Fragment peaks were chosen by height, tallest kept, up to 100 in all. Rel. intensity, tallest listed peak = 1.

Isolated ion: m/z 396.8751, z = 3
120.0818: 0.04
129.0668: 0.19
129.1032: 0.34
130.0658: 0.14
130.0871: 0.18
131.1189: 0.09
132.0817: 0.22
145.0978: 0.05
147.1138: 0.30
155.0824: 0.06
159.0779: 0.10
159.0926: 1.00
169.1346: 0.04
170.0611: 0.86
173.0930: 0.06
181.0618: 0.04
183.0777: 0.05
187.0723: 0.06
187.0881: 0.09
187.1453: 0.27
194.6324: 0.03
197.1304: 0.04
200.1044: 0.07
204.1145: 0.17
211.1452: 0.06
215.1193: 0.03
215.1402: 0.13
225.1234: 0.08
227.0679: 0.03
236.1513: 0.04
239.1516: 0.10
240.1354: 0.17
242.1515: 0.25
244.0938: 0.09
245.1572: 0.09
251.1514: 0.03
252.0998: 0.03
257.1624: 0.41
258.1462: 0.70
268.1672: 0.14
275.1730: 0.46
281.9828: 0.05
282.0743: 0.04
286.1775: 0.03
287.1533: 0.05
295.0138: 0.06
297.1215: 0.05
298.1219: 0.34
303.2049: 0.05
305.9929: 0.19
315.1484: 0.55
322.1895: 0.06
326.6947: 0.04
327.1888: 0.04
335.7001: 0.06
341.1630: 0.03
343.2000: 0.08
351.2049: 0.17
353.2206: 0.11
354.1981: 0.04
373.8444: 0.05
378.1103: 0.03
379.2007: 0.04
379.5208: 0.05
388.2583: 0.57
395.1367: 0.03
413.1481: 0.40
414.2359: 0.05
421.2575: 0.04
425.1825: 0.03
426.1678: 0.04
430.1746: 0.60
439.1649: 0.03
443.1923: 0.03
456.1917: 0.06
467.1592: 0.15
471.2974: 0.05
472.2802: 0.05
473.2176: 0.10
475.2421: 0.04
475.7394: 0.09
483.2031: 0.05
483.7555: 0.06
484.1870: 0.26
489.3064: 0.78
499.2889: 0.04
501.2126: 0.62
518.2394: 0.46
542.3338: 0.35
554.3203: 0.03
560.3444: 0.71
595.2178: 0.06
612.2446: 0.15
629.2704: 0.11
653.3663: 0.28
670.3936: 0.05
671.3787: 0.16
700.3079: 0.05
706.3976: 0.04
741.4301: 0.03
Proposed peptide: WQDAQATLQK [99%]
PTMs: none; Calculated monoisotopic mass: 1187.5935 Da; Precursor error: +8.4 ppm; Bond coverage: 8 of 9; From protein: Sorting nexin-1 (SNX1, Q13596); Protein's organism: Homo sapiens; Order not shown by the fragments: W1-Q2
Fragment ions: 129.1032 (y1-H2O) | 130.0871 (y1-NH3) | 145.0978 (AT-CO internal) | 147.1138 (y1) | 155.0824 (AT-H2O internal) | 159.0779 (DA-CO internal) | 159.0926 (immonium W) | 173.0930 (AT internal) | 187.0723 (DA internal) | 187.1453 (TL-CO internal) | 194.6324 (y3++) | 197.1304 (TL-H2O internal) | 200.1044 (AQ internal) | 215.1402 (TL internal) | 236.1513 (y4-H2O++) | 242.1515 (LQ internal) | 244.0938 (QD internal) | 245.1572 (y4++) | 257.1624 (y2-H2O) | 258.1462 (y2-NH3) | 268.1672 (ATL-H2O internal) | 275.1730 (y2) | 286.1775 (ATL internal) | 287.1533 (a2) | 298.1219 (b2-NH3) | 315.1484 (b2) | 335.7001 (y6-H2O++) | 343.2000 (TLQ internal) | 388.2583 (y3) | 413.1481 (b3-NH3) | 414.2359 (QATL internal) | 430.1746 (b3) | 443.1923 (QDAQ internal) | 471.2974 (y4-H2O) | 472.2802 (y4-NH3) | 473.2176 (a4) | 483.2031 (b4-H2O) | 484.1870 (b4-NH3) | 489.3064 (y4) | 501.2126 (b4) | 542.3338 (y5-H2O) | 560.3444 (y5) | 612.2446 (b5-NH3) | 629.2704 (b5) | 670.3936 (y6-H2O) | 671.3787 (y6-NH3) | 700.3079 (b6) | 741.4301 (y7-H2O)

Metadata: The sample is from Homo sapiens. The peptides come from proteins digested with trypsin. Fragment ions were generated by HCD.